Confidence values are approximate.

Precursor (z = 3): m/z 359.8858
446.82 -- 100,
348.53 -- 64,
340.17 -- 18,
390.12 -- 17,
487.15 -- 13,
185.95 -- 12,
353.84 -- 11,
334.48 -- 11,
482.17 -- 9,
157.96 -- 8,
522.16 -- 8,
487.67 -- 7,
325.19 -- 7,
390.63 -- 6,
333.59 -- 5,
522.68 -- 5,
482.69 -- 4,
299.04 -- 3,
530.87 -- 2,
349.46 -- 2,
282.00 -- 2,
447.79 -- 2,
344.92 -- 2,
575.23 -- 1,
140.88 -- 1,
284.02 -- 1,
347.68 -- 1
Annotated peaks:
a2	157.96
b2	185.95
b3	299.04
y5++	333.59
b6++	334.48
precursor-H2O+++	353.84
y6++	390.12
y7++	446.82
y8++	482.17
Potential peptides:
1. NALLVRYTK: confident, 99%
PTMs: none | Chemical formula: C49H84N14O13 | Calculated mass: 1076.6342 Da | Precursor mass error: +1.2 ppm | Share of listed intensity explained: 54% | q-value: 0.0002 | Source protein: Albumin (ALB, P02768) | Residues: 429-437 | Protein's organism: Homo sapiens | Observed mass: 1076.636 Da | Order not shown by the fragments: V5-R6, Y7-K9

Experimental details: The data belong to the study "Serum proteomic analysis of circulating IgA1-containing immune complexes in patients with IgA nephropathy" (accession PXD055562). Taxonomy: Homo sapiens. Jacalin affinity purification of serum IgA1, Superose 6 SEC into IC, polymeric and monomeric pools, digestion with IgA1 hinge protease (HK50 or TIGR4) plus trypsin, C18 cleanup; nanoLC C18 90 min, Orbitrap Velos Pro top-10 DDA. Proteolytic enzyme: trypsin. The measurements were made on LTQ Orbitrap Velos. Low-resolution MS/MS; allow 0.5 m/z on fragment masses.